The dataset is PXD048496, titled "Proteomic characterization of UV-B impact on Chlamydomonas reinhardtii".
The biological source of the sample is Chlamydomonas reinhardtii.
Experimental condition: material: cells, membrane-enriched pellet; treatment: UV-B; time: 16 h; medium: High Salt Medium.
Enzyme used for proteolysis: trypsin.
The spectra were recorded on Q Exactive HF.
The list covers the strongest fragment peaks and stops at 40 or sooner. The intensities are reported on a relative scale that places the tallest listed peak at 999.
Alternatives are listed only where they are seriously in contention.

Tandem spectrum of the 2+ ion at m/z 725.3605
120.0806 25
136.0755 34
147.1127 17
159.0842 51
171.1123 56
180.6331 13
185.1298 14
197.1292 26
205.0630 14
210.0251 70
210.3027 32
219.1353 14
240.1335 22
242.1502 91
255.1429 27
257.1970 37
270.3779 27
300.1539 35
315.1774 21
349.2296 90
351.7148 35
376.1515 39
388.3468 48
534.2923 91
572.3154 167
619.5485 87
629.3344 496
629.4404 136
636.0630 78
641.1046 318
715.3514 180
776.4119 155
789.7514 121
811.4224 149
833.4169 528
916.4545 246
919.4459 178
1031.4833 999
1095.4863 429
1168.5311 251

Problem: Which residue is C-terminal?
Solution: Arginine (R)

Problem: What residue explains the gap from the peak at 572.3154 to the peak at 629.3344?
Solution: That is a gap of 57.0190, so it matches glycine (G) (residue mass 57.0215).

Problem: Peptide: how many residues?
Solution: A total of 15 residues.

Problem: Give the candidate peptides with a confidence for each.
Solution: VAALDM[Oxidation]GFGPSAAAR
Certainty: confident

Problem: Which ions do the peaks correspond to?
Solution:
- immonium F, 120.0806
- b2, 171.1123
- b3, 242.1502
- internal ALD, 300.1539
- y7^2, 315.1774
- internal LDM[Oxidation], 376.1515
- y6, 572.3154
- y7, 629.3344
- y8, 776.4119
- y9, 833.4169
- y11-64, 1031.4833
- y11, 1095.4863